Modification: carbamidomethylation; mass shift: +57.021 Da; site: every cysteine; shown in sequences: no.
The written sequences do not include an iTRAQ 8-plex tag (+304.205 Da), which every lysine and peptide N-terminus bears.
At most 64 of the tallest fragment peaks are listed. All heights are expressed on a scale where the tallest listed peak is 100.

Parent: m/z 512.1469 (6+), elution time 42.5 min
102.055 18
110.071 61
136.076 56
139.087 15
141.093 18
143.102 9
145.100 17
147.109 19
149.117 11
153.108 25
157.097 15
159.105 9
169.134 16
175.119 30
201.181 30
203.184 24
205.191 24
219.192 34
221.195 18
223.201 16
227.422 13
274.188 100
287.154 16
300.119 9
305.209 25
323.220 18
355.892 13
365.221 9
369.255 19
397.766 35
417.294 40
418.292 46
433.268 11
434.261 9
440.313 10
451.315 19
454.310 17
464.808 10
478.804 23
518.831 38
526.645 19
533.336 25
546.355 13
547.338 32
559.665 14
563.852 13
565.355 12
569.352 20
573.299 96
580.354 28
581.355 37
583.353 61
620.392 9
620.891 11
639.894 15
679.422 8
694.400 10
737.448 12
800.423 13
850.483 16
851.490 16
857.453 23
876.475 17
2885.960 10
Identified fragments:
ion	m/z
y1 +K	451.315
y2 +N	565.355
y3 +E	694.400
y4++ +K	563.852
y5++ +L	620.392
y9+++	526.645
y10+++ +V	559.665
b1++ +K	369.255
b2++ +G	397.766
b3++ +L	454.310
b4++ +E	518.831
b5++ +E	583.353
b6++ +L	639.894
b8-NH3++	737.448
immonium E	102.055
immonium H	110.071
whole tag	305.209
y5++ iso1	620.891
Best hit: KGLEELLVGGSHLKENK
Confidence: firm, 99%
Other candidates: none
Formula: C109[13C]28H235N35[15N]4O38
Theoretical neutral mass: 3066.8476 Da
Precursor error: -3.2 ppm
Observed mass: 3066.838 Da

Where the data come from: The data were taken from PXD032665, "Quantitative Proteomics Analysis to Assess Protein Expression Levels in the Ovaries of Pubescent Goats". The sample is from Capra hircus. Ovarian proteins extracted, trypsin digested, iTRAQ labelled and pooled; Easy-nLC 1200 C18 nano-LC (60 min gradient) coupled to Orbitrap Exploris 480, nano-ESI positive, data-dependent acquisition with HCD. Conditions of this sample: strain: Anhui white goat; material: ovary; itraq mix: prepubertal and pubertal ovaries. The protease here was trypsin.